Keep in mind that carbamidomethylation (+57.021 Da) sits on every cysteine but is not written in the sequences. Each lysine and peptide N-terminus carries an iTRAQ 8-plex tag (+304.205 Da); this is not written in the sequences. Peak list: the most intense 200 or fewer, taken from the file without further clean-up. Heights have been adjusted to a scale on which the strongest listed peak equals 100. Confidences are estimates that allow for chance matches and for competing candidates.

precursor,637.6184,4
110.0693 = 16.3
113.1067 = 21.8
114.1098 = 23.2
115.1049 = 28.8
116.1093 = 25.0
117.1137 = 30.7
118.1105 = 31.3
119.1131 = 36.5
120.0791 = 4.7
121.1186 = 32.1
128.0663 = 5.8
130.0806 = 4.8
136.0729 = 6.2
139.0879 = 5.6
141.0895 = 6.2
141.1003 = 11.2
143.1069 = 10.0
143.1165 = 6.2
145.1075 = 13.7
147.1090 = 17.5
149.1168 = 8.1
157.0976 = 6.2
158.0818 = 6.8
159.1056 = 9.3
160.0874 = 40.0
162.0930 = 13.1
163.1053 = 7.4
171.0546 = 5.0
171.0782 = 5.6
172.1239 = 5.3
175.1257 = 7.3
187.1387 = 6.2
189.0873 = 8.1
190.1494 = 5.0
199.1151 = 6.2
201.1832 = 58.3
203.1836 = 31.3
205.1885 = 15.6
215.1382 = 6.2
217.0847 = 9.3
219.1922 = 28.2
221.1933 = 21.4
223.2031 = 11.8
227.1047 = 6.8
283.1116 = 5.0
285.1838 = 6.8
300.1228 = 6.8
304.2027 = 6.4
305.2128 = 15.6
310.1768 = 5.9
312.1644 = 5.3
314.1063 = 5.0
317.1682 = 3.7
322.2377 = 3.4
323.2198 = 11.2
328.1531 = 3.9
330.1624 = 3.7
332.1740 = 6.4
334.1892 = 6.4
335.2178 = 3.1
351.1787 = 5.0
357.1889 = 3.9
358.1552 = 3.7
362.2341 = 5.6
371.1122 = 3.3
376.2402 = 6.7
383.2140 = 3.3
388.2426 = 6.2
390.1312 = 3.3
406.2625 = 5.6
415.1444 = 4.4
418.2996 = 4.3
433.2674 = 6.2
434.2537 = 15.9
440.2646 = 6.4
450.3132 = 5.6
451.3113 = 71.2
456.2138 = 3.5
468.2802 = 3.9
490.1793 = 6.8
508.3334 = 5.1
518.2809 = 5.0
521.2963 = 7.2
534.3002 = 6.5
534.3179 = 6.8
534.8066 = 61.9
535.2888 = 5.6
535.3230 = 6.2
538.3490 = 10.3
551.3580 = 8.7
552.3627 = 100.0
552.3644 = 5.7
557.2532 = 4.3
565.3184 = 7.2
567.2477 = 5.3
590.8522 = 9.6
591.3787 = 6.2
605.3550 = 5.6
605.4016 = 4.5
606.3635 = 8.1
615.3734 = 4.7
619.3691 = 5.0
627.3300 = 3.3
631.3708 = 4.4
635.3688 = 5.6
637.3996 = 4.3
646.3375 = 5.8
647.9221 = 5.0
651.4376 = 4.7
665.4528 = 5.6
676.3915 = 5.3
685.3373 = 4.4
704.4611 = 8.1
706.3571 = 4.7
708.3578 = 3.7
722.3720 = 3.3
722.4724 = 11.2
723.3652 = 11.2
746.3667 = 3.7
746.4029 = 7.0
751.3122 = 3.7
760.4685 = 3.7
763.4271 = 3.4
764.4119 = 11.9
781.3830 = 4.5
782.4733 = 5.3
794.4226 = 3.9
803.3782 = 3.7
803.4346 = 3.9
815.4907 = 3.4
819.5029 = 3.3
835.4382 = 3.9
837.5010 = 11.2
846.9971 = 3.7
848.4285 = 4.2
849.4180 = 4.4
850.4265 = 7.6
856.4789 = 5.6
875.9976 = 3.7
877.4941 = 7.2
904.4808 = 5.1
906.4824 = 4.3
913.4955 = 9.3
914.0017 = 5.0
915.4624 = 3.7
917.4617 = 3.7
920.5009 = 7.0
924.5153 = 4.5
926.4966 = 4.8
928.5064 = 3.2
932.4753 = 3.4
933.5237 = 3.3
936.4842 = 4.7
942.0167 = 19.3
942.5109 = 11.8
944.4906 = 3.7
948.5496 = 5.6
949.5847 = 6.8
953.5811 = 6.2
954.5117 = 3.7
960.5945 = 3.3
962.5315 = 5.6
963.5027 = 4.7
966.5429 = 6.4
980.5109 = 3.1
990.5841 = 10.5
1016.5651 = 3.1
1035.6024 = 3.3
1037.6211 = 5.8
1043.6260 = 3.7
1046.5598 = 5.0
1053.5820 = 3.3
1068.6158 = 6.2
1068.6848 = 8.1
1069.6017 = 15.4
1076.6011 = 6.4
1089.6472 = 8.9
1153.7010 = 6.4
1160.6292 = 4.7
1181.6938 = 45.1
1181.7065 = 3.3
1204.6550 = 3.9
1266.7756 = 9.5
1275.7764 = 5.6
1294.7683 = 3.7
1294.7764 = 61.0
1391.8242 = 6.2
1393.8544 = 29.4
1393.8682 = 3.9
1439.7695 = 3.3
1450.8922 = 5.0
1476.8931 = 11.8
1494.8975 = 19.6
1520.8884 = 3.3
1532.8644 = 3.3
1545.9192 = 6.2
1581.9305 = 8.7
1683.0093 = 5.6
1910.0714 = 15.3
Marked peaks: 552.3627 = y2; 451.3113 = y1; 534.8066 = b4++; 1294.7764 = b6; 1181.6938 = b5; 119.1131 = tag reporter; 121.1186 = tag reporter; 118.1105 = tag reporter; 117.1137 = tag reporter; 1393.8544 = b7; 115.1049 = tag reporter; 116.1093 = tag reporter; 114.1098 = tag reporter; 113.1067 = tag reporter; 1494.8975 = b8; 942.0167 = b12++; 434.2537 = b1; 305.2128 = tag ion; 1476.8931 = b8-H2O; 942.5109 = b12++ M+1; 837.5010 = y5; 722.4724 = y4; 913.4955 = b11++; 1581.9305 = b9; 704.4611 = y4-H2O; 189.0873 = internal TS; 521.2963 = b2; 966.5429 = y6; 1153.7010 = a5; 953.5811 = b3; 215.1382 = internal IT; 1068.6158 = b4; 665.4528 = y3; 171.0782 = internal TS-H2O; 406.2625 = a1; 635.3688 = internal SKD; 676.3915 = y13+++; 782.4733 = b9-H2O++; 904.4808 = b11-H2O++; 518.2809 = y7-H2O++; 914.0017 = b11++ M+1; 846.9971 = b10-H2O++; 819.5029 = y5-H2O; 1053.5820 = y7
Suggested sequence: ESKDILVTSEDGITK
Posterior probability: 0.99
Molecular formula: C90[13C]21H191N26[15N]3O37
Mass error: -5.0 ppm
Intensity explained: 44%
Bonds covered: 14 of 14
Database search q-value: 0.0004
Measured neutral mass: 2546.444 Da

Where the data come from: The sample material stems from Mus musculus. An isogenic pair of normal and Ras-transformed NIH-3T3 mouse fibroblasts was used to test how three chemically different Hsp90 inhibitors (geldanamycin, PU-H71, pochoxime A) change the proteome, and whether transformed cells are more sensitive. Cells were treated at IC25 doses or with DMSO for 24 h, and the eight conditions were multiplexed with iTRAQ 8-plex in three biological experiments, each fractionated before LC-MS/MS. Conditions of this sample: material: cultured fibroblast cells; time: 24 h treatment; medium: DMEM with 10% fetal bovine serum; mixed in run: normal NIH-3T3 and Ras-transformed NIH-3T3 cells treated with vehicle (DMSO), geldanamycin, PU-H71 or pochoxime A. Digested with trypsin. Note that the instrument was TripleTOF 5600.